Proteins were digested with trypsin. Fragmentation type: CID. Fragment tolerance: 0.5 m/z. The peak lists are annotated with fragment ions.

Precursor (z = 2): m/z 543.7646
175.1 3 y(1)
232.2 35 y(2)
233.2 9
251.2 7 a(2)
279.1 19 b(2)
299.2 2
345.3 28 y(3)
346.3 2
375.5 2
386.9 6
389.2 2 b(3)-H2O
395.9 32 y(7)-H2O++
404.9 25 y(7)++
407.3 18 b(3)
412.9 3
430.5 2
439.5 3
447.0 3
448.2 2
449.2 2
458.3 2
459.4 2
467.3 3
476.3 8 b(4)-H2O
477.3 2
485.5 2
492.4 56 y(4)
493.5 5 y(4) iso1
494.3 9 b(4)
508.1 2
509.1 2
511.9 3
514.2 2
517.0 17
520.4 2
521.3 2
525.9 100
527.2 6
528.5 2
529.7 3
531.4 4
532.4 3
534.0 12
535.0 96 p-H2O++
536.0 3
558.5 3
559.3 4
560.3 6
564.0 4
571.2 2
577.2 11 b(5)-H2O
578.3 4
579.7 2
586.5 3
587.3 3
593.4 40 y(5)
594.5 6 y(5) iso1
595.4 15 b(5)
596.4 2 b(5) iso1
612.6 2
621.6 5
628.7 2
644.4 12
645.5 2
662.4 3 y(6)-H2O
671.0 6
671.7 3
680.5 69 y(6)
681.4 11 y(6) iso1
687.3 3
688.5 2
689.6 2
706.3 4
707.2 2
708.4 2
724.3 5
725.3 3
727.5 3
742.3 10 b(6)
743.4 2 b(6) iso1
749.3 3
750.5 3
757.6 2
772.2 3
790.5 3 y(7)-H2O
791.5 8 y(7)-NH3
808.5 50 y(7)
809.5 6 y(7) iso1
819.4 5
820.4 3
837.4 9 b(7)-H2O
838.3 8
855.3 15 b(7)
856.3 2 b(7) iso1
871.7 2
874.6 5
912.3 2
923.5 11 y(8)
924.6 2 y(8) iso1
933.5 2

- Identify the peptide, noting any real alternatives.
  YDQSTFIGR (99%)

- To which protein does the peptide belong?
  Sidoreflexin (A0A8W8IXI8), residues 37 to 45; it is shared, with other genes numbering 1.